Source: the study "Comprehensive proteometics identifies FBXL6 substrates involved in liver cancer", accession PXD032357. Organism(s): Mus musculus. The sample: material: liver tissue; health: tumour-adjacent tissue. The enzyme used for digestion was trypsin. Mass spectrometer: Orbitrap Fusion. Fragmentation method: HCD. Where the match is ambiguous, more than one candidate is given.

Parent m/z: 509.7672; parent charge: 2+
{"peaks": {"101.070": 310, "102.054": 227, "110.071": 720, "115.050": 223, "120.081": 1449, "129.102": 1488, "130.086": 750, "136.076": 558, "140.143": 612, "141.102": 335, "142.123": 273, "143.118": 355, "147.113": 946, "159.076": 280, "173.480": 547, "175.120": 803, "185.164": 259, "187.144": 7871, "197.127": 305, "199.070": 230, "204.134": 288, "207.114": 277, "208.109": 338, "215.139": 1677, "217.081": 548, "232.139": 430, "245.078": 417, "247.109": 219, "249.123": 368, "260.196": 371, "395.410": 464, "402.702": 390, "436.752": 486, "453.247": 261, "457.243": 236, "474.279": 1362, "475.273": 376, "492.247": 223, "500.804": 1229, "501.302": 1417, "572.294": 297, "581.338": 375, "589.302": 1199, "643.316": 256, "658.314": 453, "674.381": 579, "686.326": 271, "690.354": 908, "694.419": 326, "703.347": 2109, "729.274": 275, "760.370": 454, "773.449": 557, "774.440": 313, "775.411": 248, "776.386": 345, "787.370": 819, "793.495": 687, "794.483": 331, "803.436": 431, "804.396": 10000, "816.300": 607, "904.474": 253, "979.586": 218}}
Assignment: TITNDK[GG]GR (0.99)
PTMs: a diglycine remnant of ubiquitin on K6 | Elemental formula: C40H71N15O16 | Theoretical neutral mass: 1017.5203 Da | Error: -0.5 ppm | Explained intensity: 52% | Bonds covered: 6 of 7 | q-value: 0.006 | Neutral mass: 1017.520 Da | Peptide ends: one end was not made by the enzyme | Stretches of unproven order: T1-I2
Interpreted peaks: 175.120 y1 | 187.144 a2 | 197.127 b2-18 | 215.139 b2 | 232.139 y2 | 402.702 y6^2 | 474.279 y3 | 589.302 y4 | 686.326 y5-17 | 703.347 y5 | 787.370 y6-17 | 804.396 y6